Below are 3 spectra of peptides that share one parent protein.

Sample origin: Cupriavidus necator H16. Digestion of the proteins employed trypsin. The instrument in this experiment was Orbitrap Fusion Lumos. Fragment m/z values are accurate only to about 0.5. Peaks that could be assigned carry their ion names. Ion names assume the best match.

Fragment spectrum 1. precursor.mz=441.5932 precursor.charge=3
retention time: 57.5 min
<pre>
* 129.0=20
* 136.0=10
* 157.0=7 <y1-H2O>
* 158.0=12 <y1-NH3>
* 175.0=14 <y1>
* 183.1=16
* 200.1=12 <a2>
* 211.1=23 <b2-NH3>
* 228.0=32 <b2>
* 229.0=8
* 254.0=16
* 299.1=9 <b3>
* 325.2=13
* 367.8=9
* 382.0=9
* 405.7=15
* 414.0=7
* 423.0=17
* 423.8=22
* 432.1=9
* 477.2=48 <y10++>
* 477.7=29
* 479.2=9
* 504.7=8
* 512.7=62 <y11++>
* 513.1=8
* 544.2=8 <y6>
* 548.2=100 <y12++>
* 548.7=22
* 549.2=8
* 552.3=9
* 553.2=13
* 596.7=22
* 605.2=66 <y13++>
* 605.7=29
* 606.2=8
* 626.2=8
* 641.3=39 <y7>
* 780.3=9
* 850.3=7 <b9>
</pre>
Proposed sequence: LNAAGVRPAGLGAR
Chance of being right: 0.99

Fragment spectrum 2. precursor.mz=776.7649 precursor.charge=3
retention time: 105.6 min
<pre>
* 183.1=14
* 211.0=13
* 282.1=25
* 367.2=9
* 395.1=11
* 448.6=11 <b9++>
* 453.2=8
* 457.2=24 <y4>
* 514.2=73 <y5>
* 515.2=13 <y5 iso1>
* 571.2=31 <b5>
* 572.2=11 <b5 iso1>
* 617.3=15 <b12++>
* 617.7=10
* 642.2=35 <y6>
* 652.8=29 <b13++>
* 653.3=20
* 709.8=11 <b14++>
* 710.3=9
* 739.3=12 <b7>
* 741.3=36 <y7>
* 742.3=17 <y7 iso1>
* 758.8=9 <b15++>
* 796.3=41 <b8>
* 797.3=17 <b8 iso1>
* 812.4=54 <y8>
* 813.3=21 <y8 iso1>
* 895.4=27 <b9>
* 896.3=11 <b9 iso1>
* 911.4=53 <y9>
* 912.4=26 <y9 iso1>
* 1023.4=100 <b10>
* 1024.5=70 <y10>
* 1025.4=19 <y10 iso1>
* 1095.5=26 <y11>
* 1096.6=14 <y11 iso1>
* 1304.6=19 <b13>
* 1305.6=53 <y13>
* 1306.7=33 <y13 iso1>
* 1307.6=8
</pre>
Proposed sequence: REDVAPAGVQPLAIVAVQGPNAR
Chance of being right: 0.99

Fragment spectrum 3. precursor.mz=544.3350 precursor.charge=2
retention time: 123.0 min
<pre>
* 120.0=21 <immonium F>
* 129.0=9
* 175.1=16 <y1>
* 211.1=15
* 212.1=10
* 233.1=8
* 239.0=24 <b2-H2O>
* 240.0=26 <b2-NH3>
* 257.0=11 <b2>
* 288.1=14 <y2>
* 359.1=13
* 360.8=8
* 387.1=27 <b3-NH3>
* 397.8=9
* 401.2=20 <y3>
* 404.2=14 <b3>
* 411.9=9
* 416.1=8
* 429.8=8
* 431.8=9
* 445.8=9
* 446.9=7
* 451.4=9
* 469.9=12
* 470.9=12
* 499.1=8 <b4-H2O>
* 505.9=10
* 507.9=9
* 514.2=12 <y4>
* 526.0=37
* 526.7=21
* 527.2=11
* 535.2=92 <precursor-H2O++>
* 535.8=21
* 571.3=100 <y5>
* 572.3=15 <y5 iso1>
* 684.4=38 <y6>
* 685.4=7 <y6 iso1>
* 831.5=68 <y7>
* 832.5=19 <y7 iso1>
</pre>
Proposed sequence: QQFLGLILR
Chance of being right: 0.99

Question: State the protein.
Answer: Aminomethyltransferase (gcvT, Q0K5P5).

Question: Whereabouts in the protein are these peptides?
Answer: REDVAPAGVQPLAIVAVQGPNAR (143-165), LNAAGVRPAGLGAR (226-239), QQFLGLILR (291-299).

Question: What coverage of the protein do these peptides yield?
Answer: Residues covered: 46; residues in the protein: 375; coverage: 12%.